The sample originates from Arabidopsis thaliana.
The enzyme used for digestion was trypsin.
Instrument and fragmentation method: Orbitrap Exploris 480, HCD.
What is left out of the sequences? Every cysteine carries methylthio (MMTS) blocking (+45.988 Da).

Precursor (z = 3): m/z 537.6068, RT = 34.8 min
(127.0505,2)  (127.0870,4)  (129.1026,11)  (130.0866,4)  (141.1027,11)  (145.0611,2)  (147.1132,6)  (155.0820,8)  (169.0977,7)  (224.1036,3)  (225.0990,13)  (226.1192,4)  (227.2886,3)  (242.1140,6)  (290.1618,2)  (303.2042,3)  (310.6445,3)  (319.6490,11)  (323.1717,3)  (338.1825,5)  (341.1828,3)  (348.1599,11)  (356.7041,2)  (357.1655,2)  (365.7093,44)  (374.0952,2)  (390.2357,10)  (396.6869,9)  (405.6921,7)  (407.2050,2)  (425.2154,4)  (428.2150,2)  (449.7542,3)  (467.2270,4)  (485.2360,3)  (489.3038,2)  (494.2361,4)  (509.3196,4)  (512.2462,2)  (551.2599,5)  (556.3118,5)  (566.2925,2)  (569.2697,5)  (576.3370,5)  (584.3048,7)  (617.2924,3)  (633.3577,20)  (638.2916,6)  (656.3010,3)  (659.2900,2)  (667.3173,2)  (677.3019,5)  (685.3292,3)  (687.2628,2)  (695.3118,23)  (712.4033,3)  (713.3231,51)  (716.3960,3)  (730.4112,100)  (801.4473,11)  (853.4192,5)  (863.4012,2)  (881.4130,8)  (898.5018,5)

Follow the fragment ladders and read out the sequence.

The neutral mass is 1609.799 Da for the 3+ precursor at m/z 537.6068.

Reading from the C-terminal end, the y series starts at water plus a proton (19.018):
y1 147.1132: +128.0954 = K
y? 303.2042: +156.0910 = a gap (could be R, or G + V, in either order)
y? 390.2357: +87.0315 = S
y? 489.3038: +99.0681 = V
y? 576.3370: +87.0332 = S
y? 633.3577: +57.0207 = G
y? 730.4112: +97.0535 = P
y? 801.4473: +71.0361 = A
y? 898.5018: +97.0545 = P
Subtract the last y ion from the whole peptide (MH+): 712.30 = residues left unassigned

b series read N-terminus first; origin at a proton (1.007):
b2 225.0990: +224.0917 = a gap (could be H + S, in either order)
b3 338.1825: +113.0835 = L/I
b4 425.2154: +87.0329 = S
b5 512.2462: +87.0308 = S
b6 569.2697: +57.0235 = G
b7 656.3010: +87.0313 = S
b8 713.3231: +57.0221 = G
b10 881.4130: +168.0899 = a gap (could be A + P, in either order)

Result: (224.0917 Da)LSSGSGPAPGSVS(156.0910 Da)K, incomplete where a mass is shown. L = Leu or Ile.

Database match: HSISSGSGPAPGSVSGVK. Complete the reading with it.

Gap 224.0917 -> HS (224.091)
Gap 156.0910 -> GV (156.090)
The peptide's calculated mass is 1609.806 Da.

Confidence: 99%
What each peak is:
127.0505,internal SG-H2O
127.0870,internal GP-CO
129.1026,y(1)-H2O
130.0866,y(1)-NH3
141.1027,internal PA-CO
145.0611,internal SG
147.1132,y(1)
155.0820,internal GP
169.0977,internal PA
224.1036,internal SGP-H2O
225.0990,b(2)
226.1192,internal GPA
242.1140,internal SGP
303.2042,y(3)
319.6490,b(7)-H2O(2+)
323.1717,internal GPAP
338.1825,b(3)
341.1828,internal PGSV
348.1599,b(8)-H2O(2+)
356.7041,y(8)-H2O(2+)
357.1655,b(8)(2+)
365.7093,y(8)(2+)
390.2357,y(4)
396.6869,b(9)-H2O(2+)
405.6921,b(9)(2+)
407.2050,b(4)-H2O
425.2154,b(4)
428.2150,internal PGSVS
449.7542,y(10)(2+)
485.2360,internal PGSVSG
489.3038,y(5)
494.2361,b(5)-H2O
512.2462,b(5)
551.2599,b(6)-H2O
569.2697,b(6)
576.3370,y(6)
633.3577,y(7)
638.2916,b(7)-H2O
656.3010,b(7)
685.3292,a(8)
695.3118,b(8)-H2O
712.4033,y(8)-H2O
713.3231,b(8)
730.4112,y(8)
801.4473,y(9)
853.4192,a(10)
863.4012,b(10)-H2O
881.4130,b(10)
898.5018,y(10)